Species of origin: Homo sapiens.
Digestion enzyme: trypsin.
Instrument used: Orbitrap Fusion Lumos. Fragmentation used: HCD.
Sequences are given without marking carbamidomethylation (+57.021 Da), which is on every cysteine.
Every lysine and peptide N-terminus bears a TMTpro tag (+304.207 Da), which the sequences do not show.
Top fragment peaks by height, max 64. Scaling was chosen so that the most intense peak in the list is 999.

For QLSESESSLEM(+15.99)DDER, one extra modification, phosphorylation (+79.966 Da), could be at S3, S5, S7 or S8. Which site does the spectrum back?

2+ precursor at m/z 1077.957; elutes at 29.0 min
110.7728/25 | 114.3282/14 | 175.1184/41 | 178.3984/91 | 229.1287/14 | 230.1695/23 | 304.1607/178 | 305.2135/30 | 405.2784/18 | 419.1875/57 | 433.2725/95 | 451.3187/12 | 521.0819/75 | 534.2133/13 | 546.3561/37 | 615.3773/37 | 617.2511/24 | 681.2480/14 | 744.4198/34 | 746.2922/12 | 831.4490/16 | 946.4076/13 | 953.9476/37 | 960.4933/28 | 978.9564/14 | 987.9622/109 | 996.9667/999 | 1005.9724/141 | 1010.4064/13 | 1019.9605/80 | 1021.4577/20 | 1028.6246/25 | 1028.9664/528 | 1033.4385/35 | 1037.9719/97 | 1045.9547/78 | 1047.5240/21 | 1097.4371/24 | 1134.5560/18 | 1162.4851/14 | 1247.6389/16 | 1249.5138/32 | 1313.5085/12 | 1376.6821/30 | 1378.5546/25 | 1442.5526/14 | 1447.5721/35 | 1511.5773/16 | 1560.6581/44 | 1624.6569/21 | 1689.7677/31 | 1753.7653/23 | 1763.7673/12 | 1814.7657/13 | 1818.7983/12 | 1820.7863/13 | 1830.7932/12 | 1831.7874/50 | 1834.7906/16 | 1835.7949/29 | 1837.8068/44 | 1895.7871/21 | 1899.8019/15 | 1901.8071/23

The site is S3: QLS(+79.97)ESESSLEM(+15.99)DDER. The site that agrees with y(11) at 1313.5085 and y(12) at 1442.5526 is S3 and not S5. Agreement with y(9) at 1097.4371, y(11) at 1313.5085 and y(12) at 1442.5526 is found for S3 but not for S7. Ion evidence (y(8) at 1010.4064, y(9) at 1097.4371 and y(12) at 1442.5526) fits S3, not S8.

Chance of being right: 0.99
Identified fragments: 1028.9664 is prec-H3PO4^2 | 304.1607 is y(2) | 433.2725 is b(1) | 1045.9547 is prec-CH4SO^2 | 419.1875 is y(3) | 175.1184 is y(1) | 615.3773 is b(3)-H3PO4 | 546.3561 is b(2) | 1033.4385 is y(9)-CH4SO | 744.4198 is b(4)-H3PO4 | 1249.5138 is y(11)-CH4SO | 305.2135 is whole tag | 1376.6821 is b(10)-H3PO4 | 960.4933 is b(6)-H3PO4 | 1378.5546 is y(12)-CH4SO | 617.2511 is y(5)-CH4SO | 1097.4371 is y(9) | 1753.7653 is b(13)-H3PO4 | 1047.5240 is b(7)-H3PO4 | 1624.6569 is y(14)-H3PO4 | 1134.5560 is b(8)-H3PO4 | 405.2784 is a(1) | 831.4490 is b(5)-H3PO4 | 1511.5773 is y(13)-H3PO4 | 1247.6389 is b(9)-H3PO4 | 1162.4851 is y(10)-CH4SO | 681.2480 is y(5) | 1442.5526 is y(12) | 946.4076 is y(8)-CH4SO | 534.2133 is y(4) | 1010.4064 is y(8) | 1313.5085 is y(11) | 746.2922 is y(6)-CH4SO